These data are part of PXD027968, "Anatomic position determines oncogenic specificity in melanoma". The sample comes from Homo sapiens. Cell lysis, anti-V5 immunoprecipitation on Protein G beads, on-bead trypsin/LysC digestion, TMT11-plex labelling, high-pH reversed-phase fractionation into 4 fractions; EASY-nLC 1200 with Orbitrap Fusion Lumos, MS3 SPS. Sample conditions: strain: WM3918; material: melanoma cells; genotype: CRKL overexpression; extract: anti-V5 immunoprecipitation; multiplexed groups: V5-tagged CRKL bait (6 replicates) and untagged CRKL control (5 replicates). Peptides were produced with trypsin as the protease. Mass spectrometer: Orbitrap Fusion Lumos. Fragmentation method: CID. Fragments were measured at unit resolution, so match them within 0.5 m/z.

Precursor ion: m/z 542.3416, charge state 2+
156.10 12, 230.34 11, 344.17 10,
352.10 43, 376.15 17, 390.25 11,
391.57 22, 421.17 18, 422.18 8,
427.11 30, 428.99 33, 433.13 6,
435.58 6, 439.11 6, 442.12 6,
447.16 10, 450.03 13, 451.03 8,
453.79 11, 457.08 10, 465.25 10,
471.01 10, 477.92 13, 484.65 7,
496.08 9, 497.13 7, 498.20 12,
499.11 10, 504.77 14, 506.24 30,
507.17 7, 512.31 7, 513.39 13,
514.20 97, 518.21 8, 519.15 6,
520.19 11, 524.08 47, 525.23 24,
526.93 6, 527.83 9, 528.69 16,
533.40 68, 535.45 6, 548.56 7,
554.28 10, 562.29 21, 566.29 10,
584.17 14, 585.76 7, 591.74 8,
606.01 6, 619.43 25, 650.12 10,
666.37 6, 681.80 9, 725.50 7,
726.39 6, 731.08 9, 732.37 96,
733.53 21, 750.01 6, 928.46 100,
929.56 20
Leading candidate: (tmt)-YLILPVH (confidence 80%)
Precursor neutral mass: 1082.669 Da
Ions assigned:
156.10,y1
352.10,y3
465.25,y4
506.24,b2
507.17,b2 isotope
533.40,prec-H2O^2
619.43,b3
732.37,b4
733.53,b4 isotope
928.46,b6
929.56,b6 isotope